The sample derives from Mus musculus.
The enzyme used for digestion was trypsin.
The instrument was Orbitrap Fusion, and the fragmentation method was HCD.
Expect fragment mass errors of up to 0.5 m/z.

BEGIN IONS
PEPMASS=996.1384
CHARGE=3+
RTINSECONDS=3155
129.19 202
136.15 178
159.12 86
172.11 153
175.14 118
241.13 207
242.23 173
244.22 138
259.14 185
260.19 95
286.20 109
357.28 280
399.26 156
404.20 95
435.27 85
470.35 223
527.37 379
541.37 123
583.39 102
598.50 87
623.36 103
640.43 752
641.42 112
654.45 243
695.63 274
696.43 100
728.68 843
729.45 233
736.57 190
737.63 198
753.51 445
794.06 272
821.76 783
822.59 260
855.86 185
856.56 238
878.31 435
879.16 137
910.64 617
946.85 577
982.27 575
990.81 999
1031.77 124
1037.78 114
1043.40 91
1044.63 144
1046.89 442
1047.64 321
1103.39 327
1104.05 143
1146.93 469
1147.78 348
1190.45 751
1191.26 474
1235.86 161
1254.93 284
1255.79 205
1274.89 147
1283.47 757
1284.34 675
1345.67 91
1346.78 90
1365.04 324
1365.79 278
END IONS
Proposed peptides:
  NGSYGESSLEAHIWPEEEEVVQANRR [firm, 99%]
PTMs: none
Formula: C127H192N38O46
Calculated monoisotopic mass: 2985.3853 Da
Precursor mass error: +2.7 ppm
Cleavages seen: 14 of 25
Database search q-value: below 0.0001
Fragment assignments:
136.15: immonium Y
159.12: immonium W
172.11: b2
175.14: y1
241.13: b3-18
259.14: b3
404.20: b4-18
728.68: y12^2+
794.06: y20^3+
821.76: y13^2+
855.86: y22^3+
878.31: y14^2+ or b9-17
946.85: y15^2+
982.27: y16^2+
1046.89: y17^2+
1103.39: y18^2+
1146.93: y19^2+
1190.45: y20^2+
1235.86: b22^2+
1254.93: y21^2+
1283.47: y22^2+
1345.67: b13
1346.78: b13 iso1
1365.04: y23^2+